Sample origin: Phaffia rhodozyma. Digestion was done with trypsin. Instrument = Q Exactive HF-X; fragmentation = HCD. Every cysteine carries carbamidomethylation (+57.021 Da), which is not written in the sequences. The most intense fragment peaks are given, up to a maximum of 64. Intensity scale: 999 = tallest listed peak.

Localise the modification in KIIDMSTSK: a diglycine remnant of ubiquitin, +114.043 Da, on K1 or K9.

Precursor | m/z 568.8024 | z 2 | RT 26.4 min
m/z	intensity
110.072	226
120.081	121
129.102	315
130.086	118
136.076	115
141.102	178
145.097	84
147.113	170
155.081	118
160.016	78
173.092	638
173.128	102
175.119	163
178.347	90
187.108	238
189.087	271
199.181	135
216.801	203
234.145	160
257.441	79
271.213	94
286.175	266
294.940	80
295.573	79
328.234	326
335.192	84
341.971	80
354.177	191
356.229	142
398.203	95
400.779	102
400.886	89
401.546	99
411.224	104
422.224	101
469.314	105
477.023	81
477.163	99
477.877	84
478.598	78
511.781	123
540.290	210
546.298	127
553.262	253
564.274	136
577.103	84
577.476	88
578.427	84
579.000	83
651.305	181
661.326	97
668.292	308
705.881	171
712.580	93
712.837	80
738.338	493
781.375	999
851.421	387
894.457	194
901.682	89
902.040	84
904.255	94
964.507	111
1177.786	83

For y5 at 553.262, y6 at 668.292 and y7 at 781.375, K1 gives a match and placement on K9 gives none. The site is K1: K[+114.0429]IIDMSTSK.

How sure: confident, 99%
Peak assignments: 147.113 is y1, 234.145 is y2, 335.192 is y3, 422.224 is y4, 553.262 is y5, 668.292 is y6, 781.375 is y7, 894.457 is y8, 356.229 is b2, 469.314 is b3, 129.102 is y1-18, 130.086 is y1-17, 328.234 is a2